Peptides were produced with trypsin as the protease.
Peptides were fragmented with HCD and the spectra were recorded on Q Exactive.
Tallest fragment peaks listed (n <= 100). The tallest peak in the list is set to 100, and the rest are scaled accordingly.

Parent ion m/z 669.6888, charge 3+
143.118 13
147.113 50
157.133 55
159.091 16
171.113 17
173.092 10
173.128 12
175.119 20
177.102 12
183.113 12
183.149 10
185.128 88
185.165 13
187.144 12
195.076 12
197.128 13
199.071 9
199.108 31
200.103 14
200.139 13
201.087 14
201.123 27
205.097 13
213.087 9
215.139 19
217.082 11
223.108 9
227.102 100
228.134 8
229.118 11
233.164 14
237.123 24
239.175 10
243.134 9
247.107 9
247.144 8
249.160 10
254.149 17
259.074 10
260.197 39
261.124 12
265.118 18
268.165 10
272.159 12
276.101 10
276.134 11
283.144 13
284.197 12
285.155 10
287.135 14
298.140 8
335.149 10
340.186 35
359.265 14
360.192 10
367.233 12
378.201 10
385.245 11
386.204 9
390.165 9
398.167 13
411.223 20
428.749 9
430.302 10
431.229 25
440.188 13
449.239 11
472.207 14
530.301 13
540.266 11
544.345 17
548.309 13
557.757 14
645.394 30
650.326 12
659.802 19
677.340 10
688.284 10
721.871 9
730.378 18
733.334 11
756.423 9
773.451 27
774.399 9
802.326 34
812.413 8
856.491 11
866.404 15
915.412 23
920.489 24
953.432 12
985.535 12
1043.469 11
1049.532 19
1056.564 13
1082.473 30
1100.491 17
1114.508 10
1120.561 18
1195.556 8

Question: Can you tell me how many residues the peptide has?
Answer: The peptide has 18 residues.

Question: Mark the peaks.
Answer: 147.113 y1 +K | 260.197 y2 +I | 359.265 y3 +V | 430.302 y4 +A | 544.345 y5 +N | 645.394 y6 +T | 773.451 y7 +Q | 920.489 y8 +M(+15.99) | 1049.532 y9 +E | 1120.561 y10 +A | 730.378 y13^2+ +PEI | 185.128 b2 +LA | 284.197 b3 +V | 385.245 b4 +T | 548.309 b5 +Y | 774.399 b7 +PE | 756.423 y7-NH3 | 856.491 y8-CH4SO | 985.535 y9-CH4SO | 1056.564 y10-CH4SO | 367.233 b4-H2O | 530.301 b5-H2O | 157.133 a2 | 254.149 internal-AVT-H2O | 272.159 internal-AVT | 285.155 internal-NAV | 287.135 internal-TNA | 340.186 internal-PEI | 386.204 internal-TNAV | 390.165 internal-YPE | 411.223 internal-PEIA | 540.266 internal-PEIAE

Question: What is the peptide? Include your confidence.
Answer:
1. LAVTYPEIAEM(+15.99)QTNAVIK, probability 99%

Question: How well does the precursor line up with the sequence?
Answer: Against the calculated m/z of 669.6871, the error is +2.6 ppm.

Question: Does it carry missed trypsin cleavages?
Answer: Count: 0.